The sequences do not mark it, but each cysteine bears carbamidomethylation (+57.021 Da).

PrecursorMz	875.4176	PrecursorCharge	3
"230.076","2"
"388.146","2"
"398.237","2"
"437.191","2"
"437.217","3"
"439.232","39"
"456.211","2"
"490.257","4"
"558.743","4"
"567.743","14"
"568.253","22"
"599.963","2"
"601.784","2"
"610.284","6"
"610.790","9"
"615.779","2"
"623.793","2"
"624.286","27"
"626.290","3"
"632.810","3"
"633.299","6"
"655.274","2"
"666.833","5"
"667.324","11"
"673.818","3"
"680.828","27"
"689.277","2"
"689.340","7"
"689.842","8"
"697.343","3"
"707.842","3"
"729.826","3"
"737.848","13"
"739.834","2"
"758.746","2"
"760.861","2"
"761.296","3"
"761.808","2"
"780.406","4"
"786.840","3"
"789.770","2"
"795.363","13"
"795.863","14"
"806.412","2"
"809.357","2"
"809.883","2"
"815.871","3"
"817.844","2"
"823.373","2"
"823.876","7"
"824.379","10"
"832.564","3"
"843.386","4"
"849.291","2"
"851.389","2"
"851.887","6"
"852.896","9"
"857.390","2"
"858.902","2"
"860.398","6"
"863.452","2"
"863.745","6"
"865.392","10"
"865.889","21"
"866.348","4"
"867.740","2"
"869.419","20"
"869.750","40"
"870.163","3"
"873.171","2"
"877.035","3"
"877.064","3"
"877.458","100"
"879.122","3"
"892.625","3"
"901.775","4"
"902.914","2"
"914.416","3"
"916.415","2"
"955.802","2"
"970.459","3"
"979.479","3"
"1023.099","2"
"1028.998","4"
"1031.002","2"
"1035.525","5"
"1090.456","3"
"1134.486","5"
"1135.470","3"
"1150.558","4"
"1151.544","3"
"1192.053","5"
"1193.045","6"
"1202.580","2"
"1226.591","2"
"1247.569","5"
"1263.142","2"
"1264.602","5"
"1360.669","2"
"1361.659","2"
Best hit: LQDYNHFSEIINDGTPIVMFDR - 0.99
Modified residues: none | Chemical formula: C117H174N30O37S | Calculated monoisotopic mass: 2623.2377 Da | Precursor error: -2.6 ppm | Bonds covered: 12 of 21 | Residues whose order the peaks leave open: L1-Q2, D3-E9, F20-R22
Explained peaks:
- y3, 437.22
- y4, 568.25
- y5, 667.32
- y6, 780.41
- y7, 877.46
- y7++, 439.23
- y9, 1035.53
- y10, 1150.56
- y11, 1264.60
- y11++, 632.81
- y12++, 689.34
- y20++, 1192.05
- b9, 1134.49
- b9++, 567.74
- b10, 1247.57
- b10++, 624.29
- b11, 1360.67
- b11++, 680.83
- b12++, 737.85
- b13++, 795.36
- b14++, 823.88
- b17++, 979.48
- b18++, 1029.00
- y11-H2O++, 623.79
- b9-H2O++, 558.74
- b10-NH3++, 615.78
- b13-NH3++, 786.84
- b15-H2O++, 865.39
- b15-NH3++, 865.89
- b16-NH3++, 914.42
- b17-H2O++, 970.46
- parent-H2O+++, 869.42
- parent-NH3+++, 869.75
- int(ND), 230.08
- int(NDGT), 388.15
- y12++ isotope, 689.84
- b13++ isotope, 795.86
- b14++ isotope, 824.38

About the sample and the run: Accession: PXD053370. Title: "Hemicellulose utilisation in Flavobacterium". The origin of the sample is Flavobacterium sp. F52. Cleavage enzyme: trypsin. Instrument | Orbitrap Fusion.